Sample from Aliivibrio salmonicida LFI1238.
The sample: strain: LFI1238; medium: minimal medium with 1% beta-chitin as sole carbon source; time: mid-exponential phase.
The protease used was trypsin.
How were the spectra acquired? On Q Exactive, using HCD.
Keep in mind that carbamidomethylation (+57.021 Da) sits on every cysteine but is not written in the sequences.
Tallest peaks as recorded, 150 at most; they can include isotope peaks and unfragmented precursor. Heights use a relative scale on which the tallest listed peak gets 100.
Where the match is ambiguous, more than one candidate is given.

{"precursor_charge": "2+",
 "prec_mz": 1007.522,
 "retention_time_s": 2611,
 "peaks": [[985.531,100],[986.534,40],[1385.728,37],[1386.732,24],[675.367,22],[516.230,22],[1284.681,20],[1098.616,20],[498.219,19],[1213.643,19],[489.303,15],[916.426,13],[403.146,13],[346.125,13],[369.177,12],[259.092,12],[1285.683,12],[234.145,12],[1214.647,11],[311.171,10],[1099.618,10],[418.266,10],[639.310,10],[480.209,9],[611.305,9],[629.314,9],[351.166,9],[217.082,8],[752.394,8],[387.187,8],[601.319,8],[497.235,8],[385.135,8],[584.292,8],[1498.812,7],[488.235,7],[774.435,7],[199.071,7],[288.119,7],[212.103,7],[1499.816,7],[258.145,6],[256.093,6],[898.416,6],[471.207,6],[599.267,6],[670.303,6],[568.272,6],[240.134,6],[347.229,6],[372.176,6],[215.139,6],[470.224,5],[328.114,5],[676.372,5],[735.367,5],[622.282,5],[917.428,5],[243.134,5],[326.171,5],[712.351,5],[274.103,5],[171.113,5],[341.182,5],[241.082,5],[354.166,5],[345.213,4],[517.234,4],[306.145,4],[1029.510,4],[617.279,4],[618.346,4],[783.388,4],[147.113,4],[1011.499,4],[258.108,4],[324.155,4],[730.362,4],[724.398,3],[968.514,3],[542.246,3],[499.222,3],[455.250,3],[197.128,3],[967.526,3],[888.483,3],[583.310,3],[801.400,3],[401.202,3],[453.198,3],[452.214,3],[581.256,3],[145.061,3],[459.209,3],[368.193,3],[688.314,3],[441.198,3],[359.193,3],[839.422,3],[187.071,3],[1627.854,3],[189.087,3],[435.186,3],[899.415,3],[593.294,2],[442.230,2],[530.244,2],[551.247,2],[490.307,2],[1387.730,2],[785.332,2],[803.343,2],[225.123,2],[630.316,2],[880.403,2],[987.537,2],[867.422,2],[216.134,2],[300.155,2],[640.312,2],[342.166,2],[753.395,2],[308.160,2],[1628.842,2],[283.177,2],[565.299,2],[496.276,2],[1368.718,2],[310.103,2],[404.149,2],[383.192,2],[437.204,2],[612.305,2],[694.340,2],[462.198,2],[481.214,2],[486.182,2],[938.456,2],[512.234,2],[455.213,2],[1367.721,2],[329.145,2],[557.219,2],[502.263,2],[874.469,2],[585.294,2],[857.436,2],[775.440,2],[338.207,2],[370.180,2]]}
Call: LGSEEITADIPNVGEAALSK (secure)
PTMs: none; Elemental formula: C86H144N22O33; Calculated monoisotopic mass: 2013.0266 Da; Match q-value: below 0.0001; From protein: DNA-directed RNA polymerase subunit beta (rpoB, B6ENR3); Position in protein: 845-864; Species: Aliivibrio salmonicida; Precursor neutral mass: 2013.029 Da; Order not shown by the fragments: L1-G2
Fragment annotation: 985.531 (y10), 986.534 (y10 M+1), 1385.728 (y14), 1386.732 (y14 M+1), 675.367 (y7), 516.230 (b5), 1284.681 (y13), 1098.616 (y11), 498.219 (b5-H2O), 1213.643 (y12), 489.303 (y5), 916.426 (b9), 403.146 (int. GSEE), 346.125 (int. SEE), 369.177 (b4-H2O), 259.092 (int. EE), 1285.683 (y13 M+1), 234.145 (y2), 1214.647 (y12 M+1), 311.171 (int. PNV), 1099.618 (y11 M+1), 418.266 (y4), 611.305 (b6-H2O), 629.314 (b6), 217.082 (int. SE), 387.187 (b4), 601.319 (y6-NH3), 497.235 (int. PNVGE), 1498.812 (y15), 488.235 (a5), 774.435 (y8), 199.071 (int. SE-H2O), 288.119 (int. TAD), 212.103 (int. PN), 1499.816 (y15 M+1), 258.145 (b3), 256.093 (int. GSE-H2O), 898.416 (b9-H2O), 568.272 (int. PNVGEA), 240.134 (b3-H2O), 347.229 (y3), 372.176 (int. EEI), 215.139 (int. IT), 328.114 (int. SEE-H2O), 676.372 (y7 M+1), 917.428 (b9 M+1), 243.134 (int. EI), 326.171 (int. DIP), 712.351 (b7-H2O), 274.103 (int. GSE), 171.113 (b2), 241.082 (int. EE-H2O), 354.166 (int. EEI-H2O), 517.234 (b5 M+1), 1029.510 (b10), 618.346 (y6), 783.388 (b8-H2O), 147.113 (y1), 1011.499 (b10-H2O), 258.108 (int. GEA), 730.362 (b7), 968.514 (y10-NH3), 499.222 (b5-H2O M+1), 197.128 (int. IT-H2O), 967.526 (y10-H2O), 888.483 (y9), 801.400 (b8), 401.202 (int. ITAD), 145.061 (int. GS), 459.209 (int. SEEI), 368.193 (int. PNVG), 359.193 (a4), 187.071 (int. AD), 1627.854 (y16), 189.087 (int. SE-CO), 899.415 (b9-H2O M+1), 490.307 (y5 M+1), 1387.730 (y14 M+2), 225.123 (int. EI-H2O), 630.316 (b6 M+1), 987.537 (y10 M+2), 216.134 (y2-H2O), 300.155 (int. ADI), 1368.718 (y14-H2O M+1), 404.149 (int. GSEE M+1), 612.305 (b6-H2O M+1), 1367.721 (y14-H2O), 329.145 (int. GEAA), 775.440 (y8 M+1), 370.180 (b4-H2O M+1)